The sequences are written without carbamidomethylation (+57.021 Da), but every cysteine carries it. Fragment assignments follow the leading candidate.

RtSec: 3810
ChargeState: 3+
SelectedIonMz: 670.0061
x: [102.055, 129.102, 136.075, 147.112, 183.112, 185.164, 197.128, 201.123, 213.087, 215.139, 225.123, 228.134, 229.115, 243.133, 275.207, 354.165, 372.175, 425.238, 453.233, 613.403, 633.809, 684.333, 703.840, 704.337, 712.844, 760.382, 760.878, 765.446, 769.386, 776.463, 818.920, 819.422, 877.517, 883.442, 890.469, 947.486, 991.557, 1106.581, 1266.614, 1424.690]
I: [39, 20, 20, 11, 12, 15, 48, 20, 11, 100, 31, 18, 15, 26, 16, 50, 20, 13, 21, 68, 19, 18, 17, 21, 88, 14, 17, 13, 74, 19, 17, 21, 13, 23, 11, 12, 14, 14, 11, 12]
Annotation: y(1) at 147.11, y(2) at 275.21, y(5) at 613.40, y(6) at 776.46, y(7) at 877.52, y(8) at 991.56, y(9) at 1106.58, y(10) at 1266.61, y(10)^2+ at 633.81, y(11)^2+ at 684.33, y(12) at 1424.69, y(12)^2+ at 712.84, y(13)^2+ at 769.39, y(14)^2+ at 818.92, y(15)^2+ at 883.44, b(2) at 243.13, b(3) at 372.18, y(1)-H2O at 129.10, y(12)-H2O^2+ at 703.84, y(12)-NH3^2+ at 704.34, y(13)-H2O^2+ at 760.38, y(13)-NH3^2+ at 760.88, b(2)-H2O at 225.12, b(3)-H2O at 354.17, b(4)-H2O at 453.23, a(1) at 102.06, a(2) at 215.14, imm. Y at 136.08, y(14)^2+ isotope at 819.42
Top candidate: EIEVLGTCDNTYPLQKK (prob. 0.99)
Formula: C87H142N22O30S
Calculated monoisotopic mass: 2006.9983 Da
Error: -0.9 ppm
Intensity explained: 82%
Backbone bonds with an ion: 13 of 16
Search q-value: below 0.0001
Observed mass: 2006.996 Da

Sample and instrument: Peptides were generated by digestion with trypsin. Peptides were fragmented with HCD and the spectra were recorded on Orbitrap Exploris 480.